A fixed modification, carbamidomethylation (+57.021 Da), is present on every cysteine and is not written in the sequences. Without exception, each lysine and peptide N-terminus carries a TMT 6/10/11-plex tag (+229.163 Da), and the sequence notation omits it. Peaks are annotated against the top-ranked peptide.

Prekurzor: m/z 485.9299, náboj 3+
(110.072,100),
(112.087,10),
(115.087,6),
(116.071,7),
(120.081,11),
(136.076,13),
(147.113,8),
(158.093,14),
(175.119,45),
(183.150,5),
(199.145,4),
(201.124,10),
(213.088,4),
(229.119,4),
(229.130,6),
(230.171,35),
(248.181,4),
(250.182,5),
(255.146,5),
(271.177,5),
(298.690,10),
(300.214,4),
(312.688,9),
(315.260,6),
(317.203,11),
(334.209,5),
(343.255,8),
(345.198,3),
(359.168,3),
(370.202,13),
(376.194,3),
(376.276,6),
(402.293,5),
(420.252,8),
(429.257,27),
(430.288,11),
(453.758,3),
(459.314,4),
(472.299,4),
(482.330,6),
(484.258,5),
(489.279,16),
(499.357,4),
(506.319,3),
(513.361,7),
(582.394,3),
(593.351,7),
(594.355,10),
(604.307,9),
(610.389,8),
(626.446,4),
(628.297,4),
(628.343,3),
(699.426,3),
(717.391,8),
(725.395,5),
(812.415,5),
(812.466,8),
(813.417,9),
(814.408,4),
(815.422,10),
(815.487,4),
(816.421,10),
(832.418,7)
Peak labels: {"175.119": "y1 +R", "376.194": "y3 +NS", "489.279": "y4 +L", "604.307": "y5 +D", "717.391": "y6 +L", "832.418": "y7 +D", "317.203": "b1 +S", "430.288": "b2 +L", "312.688": "b4(2+) +GH", "370.202": "b5(2+) +D", "484.258": "b7(2+) +LD", "158.093": "y1-NH3", "359.168": "y3-NH3", "814.408": "y7-H2O", "402.293": "a2", "459.314": "a3", "201.124": "int(DL-CO)", "229.119": "int(DL)", "110.072": "imm(H)", "112.087": "imm(R-NH3)", "230.171": "intact tag"}
Candidate: SLGHDLDLNSR - 99%
PTMs: only the fixed ones; Chemical formula: C58[13C]4H103N18[15N]O21; Calculated monoisotopic mass: 1454.7680 Da; Precursor error: -0.1 ppm; Bond coverage: 8 of 10; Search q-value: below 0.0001; From protein: Adenosine deaminase (Adgf-A, Q9VVK5); Protein's organism: Drosophila melanogaster; Observed mass: 1454.768 Da; Residues whose order the peaks leave open: G3-H4, N9-S10

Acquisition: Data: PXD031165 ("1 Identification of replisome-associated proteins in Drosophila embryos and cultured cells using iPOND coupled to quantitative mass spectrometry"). In terms of species, the sample is from Drosophila melanogaster. Recorded for this sample: extract: iPOND streptavidin pull-down of EdU-labelled nascent chromatin; multiplexed conditions: EdU pulse and thymidine chase replicates. Digestion enzyme: trypsin. The method of fragmentation was HCD.